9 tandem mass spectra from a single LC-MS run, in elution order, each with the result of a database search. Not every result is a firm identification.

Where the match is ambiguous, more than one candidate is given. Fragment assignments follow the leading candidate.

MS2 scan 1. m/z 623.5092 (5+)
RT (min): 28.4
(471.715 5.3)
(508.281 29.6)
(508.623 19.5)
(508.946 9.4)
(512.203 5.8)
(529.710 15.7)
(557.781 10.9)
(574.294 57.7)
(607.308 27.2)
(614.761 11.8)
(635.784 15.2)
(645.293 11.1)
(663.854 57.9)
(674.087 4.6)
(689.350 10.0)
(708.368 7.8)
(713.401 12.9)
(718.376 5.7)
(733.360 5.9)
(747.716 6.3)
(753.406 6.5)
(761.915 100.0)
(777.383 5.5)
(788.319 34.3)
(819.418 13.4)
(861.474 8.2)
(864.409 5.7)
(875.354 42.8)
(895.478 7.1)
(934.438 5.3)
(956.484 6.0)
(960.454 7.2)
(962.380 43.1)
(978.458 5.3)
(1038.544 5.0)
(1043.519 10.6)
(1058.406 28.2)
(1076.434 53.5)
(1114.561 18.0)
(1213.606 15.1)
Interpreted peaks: 718.376 (y6), 819.418 (y7 +T), 956.484 (y8 +H), 1043.519 (y9 +S), 1114.561 (y10 +A), 557.781 (y10++), 1213.606 (y11 +V), 607.308 (y11++), 663.854 (y12++ +I), 713.401 (y13++ +V), 761.915 (y14++ +P), 508.281 (y14+++), 747.716 (y21+++), 645.293 (b6), 753.406 (y14-NH3++), 895.478 (y17-H3PO4++)
Top hit: STAQQELDGKPAS(+79.97)PTPVIVASHTANKEEK
Match probability: 70%
Also possible: STAQQELDGKPASPT(+79.97)PVIVASHTANKEEK (20%); another sequence or form (10%)
Same sequence; the site is what is uncertain.
Neutral mass: 3112.510 Da

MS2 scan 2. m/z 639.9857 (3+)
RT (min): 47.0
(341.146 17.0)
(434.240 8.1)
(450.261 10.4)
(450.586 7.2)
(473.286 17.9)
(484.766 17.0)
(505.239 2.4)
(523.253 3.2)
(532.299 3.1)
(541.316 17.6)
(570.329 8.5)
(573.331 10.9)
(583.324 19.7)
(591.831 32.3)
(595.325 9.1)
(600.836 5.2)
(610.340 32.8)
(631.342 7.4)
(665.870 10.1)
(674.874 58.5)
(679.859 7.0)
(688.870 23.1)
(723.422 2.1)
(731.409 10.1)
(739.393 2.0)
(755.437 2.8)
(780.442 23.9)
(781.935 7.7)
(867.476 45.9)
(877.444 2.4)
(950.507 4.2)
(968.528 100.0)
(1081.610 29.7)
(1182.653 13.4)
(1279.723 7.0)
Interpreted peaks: 473.286 (y4), 610.340 (y5 +H), 723.422 (y6 +L), 780.442 (y7 +G), 867.476 (y8 +S), 434.240 (y8++), 968.528 (y9 +T), 484.766 (y9++), 1081.610 (y10 +I), 541.316 (y10++), 1182.653 (y11 +T), 591.831 (y11++), 1279.723 (y12 +P), 950.507 (y9-H2O), 532.299 (y10-H2O++), 583.324 (y11-NH3++), 674.874 (y13-H3PO4++), 731.409 (y14-H3PO4++), 781.935 (y15-H3PO4++), 341.146 (b3-H2O)
Top hit: EQTLS(+79.97)PTITSGLHNIAR
Match probability: 99%
Molecular formula: C78H133N24O30P
Neutral mass: 1916.935 Da

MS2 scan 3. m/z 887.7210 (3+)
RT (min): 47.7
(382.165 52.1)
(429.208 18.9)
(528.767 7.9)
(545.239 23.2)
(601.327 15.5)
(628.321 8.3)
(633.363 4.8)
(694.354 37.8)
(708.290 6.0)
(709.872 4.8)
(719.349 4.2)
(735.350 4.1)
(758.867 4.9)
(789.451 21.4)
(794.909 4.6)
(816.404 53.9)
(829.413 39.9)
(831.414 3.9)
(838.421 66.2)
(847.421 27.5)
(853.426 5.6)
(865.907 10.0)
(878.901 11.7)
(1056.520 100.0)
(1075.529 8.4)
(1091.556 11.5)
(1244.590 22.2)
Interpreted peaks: 429.208 (y4), 694.354 (y7 +PPA), 831.414 (y8 +H), 1056.520 (y10 +PQ), 528.767 (y10++), 1244.590 (y12 +GM), 735.350 (y14++ +PQ), 545.239 (b5-NH3), 628.321 (int. PQHPPA)
Top hit: QQAAYYAQTS(+79.97)PQGMPQHPPAPQGQ
Match probability: 60%
Also possible: QQAAYY(+79.97)AQTSPQGMPQHPPAPQGQ (15%); QQAAYYAQT(+79.97)SPQGMPQHPPAPQGQ (10%)
Same sequence; the site is what is uncertain.
Neutral mass: 2660.141 Da

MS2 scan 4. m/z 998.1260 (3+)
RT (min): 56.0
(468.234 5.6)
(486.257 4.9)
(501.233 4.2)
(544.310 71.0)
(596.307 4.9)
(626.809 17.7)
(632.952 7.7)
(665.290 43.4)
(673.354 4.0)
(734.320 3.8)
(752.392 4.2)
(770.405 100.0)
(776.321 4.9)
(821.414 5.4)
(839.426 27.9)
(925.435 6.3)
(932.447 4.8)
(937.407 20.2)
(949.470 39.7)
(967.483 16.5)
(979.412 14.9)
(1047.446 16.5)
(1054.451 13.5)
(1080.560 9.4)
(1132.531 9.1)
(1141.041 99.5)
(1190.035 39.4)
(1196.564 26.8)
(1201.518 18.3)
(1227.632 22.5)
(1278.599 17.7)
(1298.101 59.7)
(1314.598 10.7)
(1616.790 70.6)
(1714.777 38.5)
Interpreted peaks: 544.310 (y6), 673.354 (y7 +E), 770.405 (y8 +P), 937.407 (y9 +S(+79.97)), 1714.777 (y15), 1190.035 (y21++), 486.257 (b5), 1278.599 (b12), 752.392 (y8-H2O), 839.426 (y9-H3PO4), 967.483 (y10-H3PO4), 1047.446 (y10-H2O), 1227.632 (y12-H3PO4), 1616.790 (y15-H3PO4), 1141.041 (y21-H3PO4++), 1298.101 (y24-H3PO4++), 596.307 (b6-H2O), 665.290 (int. PDVTHD)
Top hit: LSVGEQPDVTHDPYEFLQS(+79.97)PEPAASAK
Match probability: 90%
Molecular formula: C129H195N32O48P
Neutral mass: 2991.356 Da

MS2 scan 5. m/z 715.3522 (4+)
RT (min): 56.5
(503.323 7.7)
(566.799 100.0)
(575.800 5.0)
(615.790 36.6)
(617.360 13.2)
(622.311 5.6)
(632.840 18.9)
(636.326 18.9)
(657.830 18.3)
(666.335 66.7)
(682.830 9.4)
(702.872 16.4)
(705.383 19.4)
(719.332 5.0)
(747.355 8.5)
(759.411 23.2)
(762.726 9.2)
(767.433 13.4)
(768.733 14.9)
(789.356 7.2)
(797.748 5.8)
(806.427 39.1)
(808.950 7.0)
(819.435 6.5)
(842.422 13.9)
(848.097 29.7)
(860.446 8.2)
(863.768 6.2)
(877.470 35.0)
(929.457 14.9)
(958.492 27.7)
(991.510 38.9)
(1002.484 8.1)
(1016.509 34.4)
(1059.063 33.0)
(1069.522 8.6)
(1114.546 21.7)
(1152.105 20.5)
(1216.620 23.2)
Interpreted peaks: 503.323 (y4), 705.383 (y6 +SD), 806.427 (y7 +T), 877.470 (y8 +A), 991.510 (y9 +N), 702.872 (y13++), 759.411 (y14++ +L), 808.950 (y15++ +V), 1059.063 (y19++), 1152.105 (y21++ +GE), 860.446 (y8-NH3), 1216.620 (y11-H2O), 622.311 (b12-H3PO4++)
Top hit: S(+79.97)LSTSGESLYHVLGLDKNATSDDIKK
Match probability: 30%
Also possible: SLS(+79.97)TSGESLYHVLGLDKNATSDDIKK (25%); SLSTS(+79.97)GESLYHVLGLDKNATSDDIKK (20%); SLST(+79.97)SGESLYHVLGLDKNATSDDIKK (10%); another sequence or form (15%)
Same sequence; the site is what is uncertain.
Neutral mass: 2857.380 Da

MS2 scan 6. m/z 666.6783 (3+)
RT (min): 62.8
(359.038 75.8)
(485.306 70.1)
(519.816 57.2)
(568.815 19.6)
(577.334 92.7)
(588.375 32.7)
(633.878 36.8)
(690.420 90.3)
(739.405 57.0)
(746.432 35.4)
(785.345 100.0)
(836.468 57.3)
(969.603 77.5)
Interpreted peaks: 588.375 (y5), 969.603 (y9), 485.306 (y9++), 568.815 (y10++ +S(+79.97)), 739.405 (y13++ +LLD), 519.816 (y10-H3PO4++), 577.334 (y11-H3PO4++), 633.878 (y12-H3PO4++), 690.420 (y13-H3PO4++), 836.468 (y15-H3PO4++)
Top hit: EVYELLDS(+79.97)PGKVLLQSK
Match probability: 90%
Molecular formula: C87H145N20O31P
Neutral mass: 1997.013 Da

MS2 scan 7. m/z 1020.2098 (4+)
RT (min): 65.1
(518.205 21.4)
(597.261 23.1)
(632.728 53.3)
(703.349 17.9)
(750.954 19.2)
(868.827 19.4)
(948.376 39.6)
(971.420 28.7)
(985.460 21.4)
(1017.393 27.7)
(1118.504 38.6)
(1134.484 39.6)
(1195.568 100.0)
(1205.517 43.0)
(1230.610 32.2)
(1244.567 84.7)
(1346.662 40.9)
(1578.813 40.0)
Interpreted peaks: 1118.504 (y10), 1244.567 (y24++), 948.376 (b9), 518.205 (b10++ +S), 1134.484 (b11 +V), 1205.517 (b12 +A), 703.349 (y7-H3PO4), 1195.568 (y24-H3PO4++), 1017.393 (b10-H2O)
Top hit: HSSEESGYASVAGQSLPGPMVDQSPSVSTSFGLSAMS(+79.97)PTK
Match probability: 50%
Also possible: HSSEESGYASVAGQSLPGPMVDQSPSVSTSFGLS(+79.97)AMSPTK (5%); another sequence or form (45%)
Same sequence; the site is what is uncertain.
Neutral mass: 4076.810 Da

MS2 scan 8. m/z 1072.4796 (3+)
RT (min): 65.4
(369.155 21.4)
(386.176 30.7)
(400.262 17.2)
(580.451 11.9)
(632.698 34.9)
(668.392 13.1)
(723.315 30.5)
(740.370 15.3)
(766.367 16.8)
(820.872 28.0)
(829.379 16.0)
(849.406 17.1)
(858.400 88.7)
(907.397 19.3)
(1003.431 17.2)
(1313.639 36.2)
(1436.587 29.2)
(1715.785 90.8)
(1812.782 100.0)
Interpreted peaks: 400.262 (y3 +PKR), 766.367 (y6 +AQS(+79.97)), 1812.782 (y18), 386.176 (b3 +QAW), 1715.785 (b16), 668.392 (y6-H3PO4), 369.155 (b3-NH3)
Top hit: QAWMGPIC(+57.02)QLAFPGTGEASSGSTDAQS(+79.97)PKR
Match probability: 40%
Also possible: QAWMGPIC(+57.02)QLAFPGTGEASSGS(+79.97)TDAQSPKR (5%); another sequence or form (55%)
Same sequence; the site is what is uncertain.
Neutral mass: 3214.417 Da

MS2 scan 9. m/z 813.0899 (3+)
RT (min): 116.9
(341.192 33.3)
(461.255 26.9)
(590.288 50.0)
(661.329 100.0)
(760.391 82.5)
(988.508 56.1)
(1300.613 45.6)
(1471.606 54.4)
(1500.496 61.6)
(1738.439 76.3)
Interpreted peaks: 461.255 (y4), 590.288 (y5 +E), 661.329 (y6 +A), 760.391 (y7 +V), 988.508 (y9 +DL)
Top hit: SASLLS(+79.97)LQTELLLDLVAEAQSR
Match probability: 20%
Also possible: S(+79.97)ASLLSLQTELLLDLVAEAQSR (15%); SAS(+79.97)LLSLQTELLLDLVAEAQSR (15%); SASLLSLQT(+79.97)ELLLDLVAEAQSR (5%); another sequence or form (45%)
Same sequence; the site is what is uncertain.
Neutral mass: 2436.248 Da

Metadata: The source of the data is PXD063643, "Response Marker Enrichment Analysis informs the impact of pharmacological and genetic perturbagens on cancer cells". Sample from Homo sapiens. Conditions of this sample: strain: HL-60; material: acute myeloid leukaemia cell line cells; health: acute myeloid leukaemia; treatment: cytarabine; dose: 2 µM; time: 2 h; extract: phosphopeptide enrichment (TiO2). Protein cleavage by trypsin. Note that the instrument was Q Exactive.